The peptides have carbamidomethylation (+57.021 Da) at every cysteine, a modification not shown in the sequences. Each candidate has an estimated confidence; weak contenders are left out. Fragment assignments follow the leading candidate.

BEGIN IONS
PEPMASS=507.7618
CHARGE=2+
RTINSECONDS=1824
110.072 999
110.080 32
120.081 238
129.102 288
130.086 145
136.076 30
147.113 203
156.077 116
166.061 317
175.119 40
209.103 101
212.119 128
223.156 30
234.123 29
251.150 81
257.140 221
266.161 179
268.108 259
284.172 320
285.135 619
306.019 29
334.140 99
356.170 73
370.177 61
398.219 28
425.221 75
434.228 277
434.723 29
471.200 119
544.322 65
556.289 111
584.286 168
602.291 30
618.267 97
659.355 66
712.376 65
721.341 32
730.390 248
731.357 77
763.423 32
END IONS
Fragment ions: 147.113 -> y1 | 284.172 -> y2 | 544.322 -> y4 | 659.355 -> y5 | 730.390 -> y6 | 434.228 -> y7(2+) | 285.135 -> b2 | 356.170 -> b3 | 471.200 -> b4 | 618.267 -> b5 | 731.357 -> b6 | 129.102 -> y1-H2O | 130.086 -> y1-NH3 | 266.161 -> y2-H2O | 712.376 -> y6-H2O | 425.221 -> y7-H2O(2+) | 257.140 -> a2 | 209.103 -> HA internal | 223.156 -> IH-CO internal | 251.150 -> IH internal | 334.140 -> ADF internal | 398.219 -> FIH internal | 110.072 -> immonium H | 120.081 -> immonium F
Best hit: FHADFIHK (99%)
Modifications: none | Molecular formula: C49H67N13O11 | Calculated mass: 1013.5083 Da | Share of listed intensity explained: 77% | Bond coverage: 7 of 7 | Species: Homo sapiens | Precursor neutral mass: 1013.509 Da

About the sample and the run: Source species: Homo sapiens. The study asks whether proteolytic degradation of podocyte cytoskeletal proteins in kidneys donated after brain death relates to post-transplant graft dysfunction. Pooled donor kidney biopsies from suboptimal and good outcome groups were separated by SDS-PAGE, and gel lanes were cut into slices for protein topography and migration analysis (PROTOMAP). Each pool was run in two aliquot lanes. Recorded for this sample: run type: fraction series; material: kidney cortex biopsy, pooled; fraction: gel slice 17. The proteins had been digested by trypsin. MS/MS acquired on Q Exactive HF.